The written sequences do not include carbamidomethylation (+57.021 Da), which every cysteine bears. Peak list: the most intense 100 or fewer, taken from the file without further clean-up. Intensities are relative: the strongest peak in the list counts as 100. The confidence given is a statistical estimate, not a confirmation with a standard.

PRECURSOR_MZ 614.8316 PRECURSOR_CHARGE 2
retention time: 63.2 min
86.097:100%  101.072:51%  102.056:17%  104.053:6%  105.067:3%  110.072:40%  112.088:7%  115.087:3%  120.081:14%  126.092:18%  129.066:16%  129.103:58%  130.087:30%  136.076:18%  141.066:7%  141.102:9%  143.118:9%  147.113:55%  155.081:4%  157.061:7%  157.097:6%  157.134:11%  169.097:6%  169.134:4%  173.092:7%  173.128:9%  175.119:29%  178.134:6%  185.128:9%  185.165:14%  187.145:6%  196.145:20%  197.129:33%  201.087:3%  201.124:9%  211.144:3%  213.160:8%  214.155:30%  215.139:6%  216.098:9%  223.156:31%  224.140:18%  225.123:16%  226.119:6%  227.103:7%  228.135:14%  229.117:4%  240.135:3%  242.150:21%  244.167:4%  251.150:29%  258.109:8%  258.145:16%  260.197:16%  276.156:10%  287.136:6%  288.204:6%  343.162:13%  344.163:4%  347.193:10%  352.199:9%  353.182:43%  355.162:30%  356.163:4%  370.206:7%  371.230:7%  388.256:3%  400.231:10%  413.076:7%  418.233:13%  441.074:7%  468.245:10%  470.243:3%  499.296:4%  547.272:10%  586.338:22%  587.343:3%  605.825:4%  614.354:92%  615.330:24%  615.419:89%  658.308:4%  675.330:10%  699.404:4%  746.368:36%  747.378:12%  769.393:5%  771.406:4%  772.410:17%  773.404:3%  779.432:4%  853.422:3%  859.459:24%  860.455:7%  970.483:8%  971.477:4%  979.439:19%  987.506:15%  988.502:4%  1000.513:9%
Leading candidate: QLQLAQEAAQ(+0.98)K, confident
Calculated mass: 1227.6459 Da | Intensity explained: 41% | Backbone bonds with an ion: 9 of 10 | Protein's organism: Homo sapiens | Measured neutral mass: 1227.649 Da | Order not shown by the fragments: Q1-L2
Ion assignments: 147.113 (y(1)), 276.156 (y(2)), 347.193 (y(3)), 418.233 (y(4)), 547.272 (y(5)), 675.330 (y(6)), 746.368 (y(7)), 859.459 (y(8)), 987.506 (y(9)), 242.150 (b(2)), 370.206 (b(3)), 129.103 (y(1)-H2O), 130.087 (y(1)-NH3), 258.145 (y(2)-H2O), 658.308 (y(6)-NH3), 970.483 (y(9)-NH3), 224.140 (b(2)-H2O), 225.123 (b(2)-NH3), 352.199 (b(3)-H2O), 353.182 (b(3)-NH3), 101.072 (a(1)), 214.155 (a(2)), 605.825 (parent-H2O²⁺), 86.097 (immonium L/I), 102.056 (immonium E), 860.455 (y(8)+i), 988.502 (y(9)+i)

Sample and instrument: Derived from Homo sapiens. Sample conditions: material: cell line; strain: HEYA8. The sample was digested using trypsin. Fragmentation type: HCD.